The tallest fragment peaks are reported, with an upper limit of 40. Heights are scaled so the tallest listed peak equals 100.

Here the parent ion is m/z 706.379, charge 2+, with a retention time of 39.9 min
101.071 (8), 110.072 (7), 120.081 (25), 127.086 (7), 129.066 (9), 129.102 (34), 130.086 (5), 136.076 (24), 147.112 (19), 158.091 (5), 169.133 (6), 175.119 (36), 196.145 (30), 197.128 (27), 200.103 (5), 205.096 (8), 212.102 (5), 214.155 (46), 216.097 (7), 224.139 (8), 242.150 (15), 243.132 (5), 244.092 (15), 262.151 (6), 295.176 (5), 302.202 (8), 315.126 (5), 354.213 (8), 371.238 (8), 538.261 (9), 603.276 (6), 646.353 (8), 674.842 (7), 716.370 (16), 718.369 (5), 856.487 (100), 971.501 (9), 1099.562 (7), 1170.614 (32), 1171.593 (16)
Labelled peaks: 101.071 = a1 | 158.091 = y1-NH3 | 169.133 = int PV-CO | 175.119 = y1 | 197.128 = int PV | 200.103 = int AQ | 214.155 = a2 | 216.097 = int QD-CO | 224.139 = b2-H2O | 242.150 = b2 | 244.092 = int QD | 295.176 = b3-H2O | 354.213 = y3-NH3 | 371.238 = y3 | 538.261 = b5-H2O | 646.353 = y6 | 856.487 = y8 | 971.501 = y9 | 1099.562 = y10 | 1170.614 = y11
Putative IDs:
  QIAQDPLSSTPVR	secure, 99%
Modified residues: none | Elemental formula: C60H102N18O21 | Share of listed intensity explained: 59% | Order taken from the database: Q1-I2, P6-L7, S8-T10, P11-V12

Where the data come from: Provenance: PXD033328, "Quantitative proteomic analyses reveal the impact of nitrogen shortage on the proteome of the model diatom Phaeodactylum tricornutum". The sample was taken from Phaeodactylum tricornutum. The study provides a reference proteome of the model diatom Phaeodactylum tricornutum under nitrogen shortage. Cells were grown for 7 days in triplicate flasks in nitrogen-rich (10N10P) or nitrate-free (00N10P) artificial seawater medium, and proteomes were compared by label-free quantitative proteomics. Conditions of this sample: strain: Pt1 CCMP2561; material: cells; time: 7 days. The digest was prepared with trypsin. The fragmentation method was HCD, and the measurements were made on Q Exactive HF.